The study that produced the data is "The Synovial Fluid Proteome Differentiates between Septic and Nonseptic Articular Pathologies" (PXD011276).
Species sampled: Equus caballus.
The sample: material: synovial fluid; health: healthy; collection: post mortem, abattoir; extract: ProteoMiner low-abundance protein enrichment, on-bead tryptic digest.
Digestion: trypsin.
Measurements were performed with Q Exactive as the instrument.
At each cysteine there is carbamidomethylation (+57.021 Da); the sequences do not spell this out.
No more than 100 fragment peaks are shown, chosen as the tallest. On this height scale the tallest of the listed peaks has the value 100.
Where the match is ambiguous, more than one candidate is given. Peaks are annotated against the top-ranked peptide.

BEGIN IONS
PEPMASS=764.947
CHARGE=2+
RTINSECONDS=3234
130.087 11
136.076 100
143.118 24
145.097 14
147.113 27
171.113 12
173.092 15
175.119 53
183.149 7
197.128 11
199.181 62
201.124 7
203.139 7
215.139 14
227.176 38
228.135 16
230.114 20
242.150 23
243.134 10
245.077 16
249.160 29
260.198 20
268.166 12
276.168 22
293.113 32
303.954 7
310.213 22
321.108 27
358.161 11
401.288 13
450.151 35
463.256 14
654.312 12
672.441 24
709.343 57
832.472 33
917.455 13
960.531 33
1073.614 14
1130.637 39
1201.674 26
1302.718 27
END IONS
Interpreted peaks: 175.119 [y1] | 401.288 [y3] | 672.441 [y6] | 832.472 [y7] | 960.531 [y8] | 1073.614 [y9] | 1130.637 [y10] | 1201.674 [y11] | 1302.718 [y12] | 227.176 [b2] | 310.213 [b3-H2O] | 199.181 [a2] | 230.114 [int TAG] | 242.150 [int AGL]
Best match: LLTAGLQCSALLLR (confident)
Mods: only the fixed ones
Monoisotopic mass: 1527.8807 Da
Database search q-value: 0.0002
Protein: Cysteine sulfinic acid decarboxylase (CSAD, A0A3Q2HWH1)
Protein's organism: Equus caballus